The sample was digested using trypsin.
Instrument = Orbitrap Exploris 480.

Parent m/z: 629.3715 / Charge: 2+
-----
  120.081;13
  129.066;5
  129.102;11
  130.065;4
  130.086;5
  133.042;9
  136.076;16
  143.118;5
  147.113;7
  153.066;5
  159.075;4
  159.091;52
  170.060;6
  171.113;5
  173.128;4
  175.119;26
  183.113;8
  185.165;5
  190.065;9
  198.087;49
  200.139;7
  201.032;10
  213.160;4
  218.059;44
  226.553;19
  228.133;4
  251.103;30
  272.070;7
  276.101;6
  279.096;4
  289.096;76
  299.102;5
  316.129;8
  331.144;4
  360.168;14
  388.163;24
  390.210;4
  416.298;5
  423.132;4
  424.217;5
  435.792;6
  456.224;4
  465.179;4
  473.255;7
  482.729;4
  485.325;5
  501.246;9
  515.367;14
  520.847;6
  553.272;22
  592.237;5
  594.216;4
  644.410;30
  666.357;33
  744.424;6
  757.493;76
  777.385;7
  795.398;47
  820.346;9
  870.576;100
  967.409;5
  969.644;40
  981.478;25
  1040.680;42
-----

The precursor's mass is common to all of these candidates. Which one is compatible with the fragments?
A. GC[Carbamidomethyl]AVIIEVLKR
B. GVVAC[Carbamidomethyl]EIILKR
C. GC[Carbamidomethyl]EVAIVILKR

Candidate A, GC[Carbamidomethyl]AVIIEVLKR. How many b and y ions match? 15 for A, 2 for B and 5 for C.

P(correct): 0.99
Peak annotations:
ion	m/z
y7+	870.576
b3+	289.096
y6+	757.493
b2+	218.059
y9+	1040.680
y8+	969.644
y5+	644.410
y1+	175.119
b4+	388.163
y4+	515.367
a4+	360.168
a2+	190.065
b5+	501.246
immonium C(cam)	133.042
a5+	473.255
y9++	520.847
y7++	435.792
y3+	416.298
AV-CO internal	143.118
y8++	485.325
VI-CO internal	185.165
AV internal	171.113
C[Carbamidomethyl]AV internal	331.144
VI internal	213.160